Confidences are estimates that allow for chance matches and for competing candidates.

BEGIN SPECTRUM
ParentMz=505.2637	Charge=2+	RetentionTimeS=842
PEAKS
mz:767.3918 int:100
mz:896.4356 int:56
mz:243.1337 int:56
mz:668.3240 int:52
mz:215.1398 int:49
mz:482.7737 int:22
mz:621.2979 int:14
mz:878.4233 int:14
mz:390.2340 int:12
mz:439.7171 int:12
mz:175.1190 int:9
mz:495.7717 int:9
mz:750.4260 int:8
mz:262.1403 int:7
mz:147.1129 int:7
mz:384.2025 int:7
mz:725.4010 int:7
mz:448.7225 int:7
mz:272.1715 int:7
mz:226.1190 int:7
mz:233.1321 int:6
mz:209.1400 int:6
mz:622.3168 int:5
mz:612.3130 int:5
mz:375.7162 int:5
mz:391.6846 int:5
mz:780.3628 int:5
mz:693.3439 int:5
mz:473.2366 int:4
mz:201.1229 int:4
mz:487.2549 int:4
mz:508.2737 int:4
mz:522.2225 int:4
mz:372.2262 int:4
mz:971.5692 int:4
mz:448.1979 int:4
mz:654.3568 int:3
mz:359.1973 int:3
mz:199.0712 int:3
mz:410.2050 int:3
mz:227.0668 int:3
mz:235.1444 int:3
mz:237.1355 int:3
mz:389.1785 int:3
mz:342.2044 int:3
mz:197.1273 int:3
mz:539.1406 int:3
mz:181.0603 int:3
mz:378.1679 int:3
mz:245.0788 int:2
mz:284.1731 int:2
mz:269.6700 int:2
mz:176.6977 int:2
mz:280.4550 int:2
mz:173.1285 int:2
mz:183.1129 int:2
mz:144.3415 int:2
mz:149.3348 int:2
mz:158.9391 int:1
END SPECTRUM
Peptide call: IEVYDKDK (99%)
Modifications: none | Monoisotopic mass: 1008.5128 Da | Precursor mass error: +0.1 ppm | Matched intensity: 67% | Bonds covered: 6 of 7 | Neutral mass: 1008.513 Da | Residues whose order the peaks leave open: Y4-D5
Peak annotations:
m/z 147.1129: y1
m/z 262.1403: y2
m/z 390.2340: y3
m/z 668.3240: y5
m/z 767.3918: y6
m/z 384.2025: y6++
m/z 896.4356: y7
m/z 448.7225: y7++
m/z 243.1337: b2
m/z 342.2044: b3
m/z 372.2262: y3-H2O
m/z 878.4233: y7-H2O
m/z 439.7171: y7-H2O++
m/z 487.2549: b4-H2O
m/z 215.1398: a2
m/z 378.1679: int. VYD
m/z 522.2225: int. YDKD

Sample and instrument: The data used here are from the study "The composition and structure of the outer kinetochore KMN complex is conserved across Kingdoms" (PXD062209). The analysed material came from Arabidopsis thaliana. Sample conditions: material: cell suspension culture; extract: GSrhino affinity purification, on-bead digest. Digestion protease: trypsin. MS instrument: Q Exactive.